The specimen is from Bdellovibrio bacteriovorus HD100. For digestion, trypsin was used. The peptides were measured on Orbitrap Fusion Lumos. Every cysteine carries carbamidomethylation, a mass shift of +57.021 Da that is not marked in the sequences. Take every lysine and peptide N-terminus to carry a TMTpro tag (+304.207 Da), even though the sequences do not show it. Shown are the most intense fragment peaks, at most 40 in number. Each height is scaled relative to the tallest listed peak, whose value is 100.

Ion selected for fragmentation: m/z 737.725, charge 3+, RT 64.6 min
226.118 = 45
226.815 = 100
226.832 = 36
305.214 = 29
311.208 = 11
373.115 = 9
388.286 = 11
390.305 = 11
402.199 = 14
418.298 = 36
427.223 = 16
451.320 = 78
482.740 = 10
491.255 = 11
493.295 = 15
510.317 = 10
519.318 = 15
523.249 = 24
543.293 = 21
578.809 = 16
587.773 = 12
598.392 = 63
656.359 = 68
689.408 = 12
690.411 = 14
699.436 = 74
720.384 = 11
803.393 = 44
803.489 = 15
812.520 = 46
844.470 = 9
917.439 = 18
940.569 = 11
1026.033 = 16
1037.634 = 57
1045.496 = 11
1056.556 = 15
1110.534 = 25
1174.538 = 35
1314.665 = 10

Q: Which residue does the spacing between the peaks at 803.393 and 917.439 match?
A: The observed gap, 114.046, agrees with the residue mass of asparagine (N), 114.043.

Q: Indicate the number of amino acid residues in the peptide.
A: A total of 14 residues.

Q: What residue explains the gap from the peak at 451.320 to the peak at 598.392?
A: The peaks are 147.072 apart, matching phenylalanine (F) with residue mass 147.068.

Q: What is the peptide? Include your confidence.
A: STYM[+15.9949]NQEPGALTFK
Confidence: 0.99

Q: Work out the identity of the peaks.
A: 226.118 PGA internal, 305.214 intact tag, 451.320 y1, 493.295 b2, 510.317 y7-H2O++, 519.318 y7++, 598.392 y2, 656.359 b3, 699.436 y3, 803.393 b4, 812.520 y4, 917.439 b5, 1037.634 y7, 1045.496 b6, 1110.534 b7-CH4SO, 1174.538 b7

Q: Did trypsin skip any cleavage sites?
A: It has none.

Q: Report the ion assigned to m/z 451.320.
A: The ion y1 gives the peak at m/z 451.320; it corresponds to the last residue (K), charge 1+.

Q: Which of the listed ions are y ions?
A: y1, y2, y3, y4 and y7.